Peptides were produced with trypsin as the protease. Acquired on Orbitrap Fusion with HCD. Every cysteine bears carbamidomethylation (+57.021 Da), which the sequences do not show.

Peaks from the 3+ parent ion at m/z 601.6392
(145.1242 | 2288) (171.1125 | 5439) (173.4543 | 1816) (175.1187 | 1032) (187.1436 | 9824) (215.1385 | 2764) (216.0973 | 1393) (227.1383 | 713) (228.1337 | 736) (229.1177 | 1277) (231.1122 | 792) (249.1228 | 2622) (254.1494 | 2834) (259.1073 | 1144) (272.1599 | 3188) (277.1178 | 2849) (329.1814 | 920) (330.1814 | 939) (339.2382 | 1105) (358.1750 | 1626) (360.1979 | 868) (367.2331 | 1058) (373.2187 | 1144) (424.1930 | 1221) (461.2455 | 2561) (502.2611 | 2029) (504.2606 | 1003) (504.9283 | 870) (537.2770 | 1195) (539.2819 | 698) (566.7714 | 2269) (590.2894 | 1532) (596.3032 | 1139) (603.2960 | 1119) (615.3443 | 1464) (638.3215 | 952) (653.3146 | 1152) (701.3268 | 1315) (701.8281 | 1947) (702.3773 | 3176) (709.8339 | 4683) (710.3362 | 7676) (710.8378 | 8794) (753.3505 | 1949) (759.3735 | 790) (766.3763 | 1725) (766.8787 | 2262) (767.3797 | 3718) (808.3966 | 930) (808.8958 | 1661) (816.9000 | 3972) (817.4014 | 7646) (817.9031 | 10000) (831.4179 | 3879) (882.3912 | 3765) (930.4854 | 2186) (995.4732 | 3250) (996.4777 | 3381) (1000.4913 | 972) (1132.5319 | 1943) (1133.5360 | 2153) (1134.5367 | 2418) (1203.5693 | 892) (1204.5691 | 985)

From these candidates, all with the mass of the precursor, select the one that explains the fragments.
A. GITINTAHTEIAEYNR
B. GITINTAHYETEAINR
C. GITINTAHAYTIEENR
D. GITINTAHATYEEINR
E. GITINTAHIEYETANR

(E)
For the b and y ions, the match counts are 10 for A, 11 for B, 10 for C, 11 for D and 15 for E.

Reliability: near certain
Ion assignments: 175.1187 [y1 +R]; 360.1979 [y3 +AN]; 461.2455 [y4 +T]; 590.2894 [y5 +E]; 753.3505 [y6 +Y]; 882.3912 [y7 +E]; 995.4732 [y8 +I]; 1132.5319 [y9 +H]; 566.7714 [y9++]; 1203.5693 [y10 +A]; 709.8339 [y12++ +NT]; 766.3763 [y13++ +I]; 816.9000 [y14++ +T]; 171.1125 [b2 +GI]; 272.1599 [b3 +T]; 701.3268 [y12-NH3++]; 254.1494 [b3-H2O]; 367.2331 [b4-H2O]; 329.1814 [internal TIN]; 424.1930 [internal NTAH]; 701.8281 [y12-NH3++ isotope]; 710.3362 [y12++ isotope]; 710.8378 [y12++ 2nd isotope]; 766.8787 [y13++ isotope]; 767.3797 [y13++ 2nd isotope]; 817.4014 [y14++ isotope]; 817.9031 [y14++ 2nd isotope]; 996.4777 [y8 isotope]; 1133.5360 [y9 isotope]; 1134.5367 [y9 2nd isotope]; 1204.5691 [y10 isotope]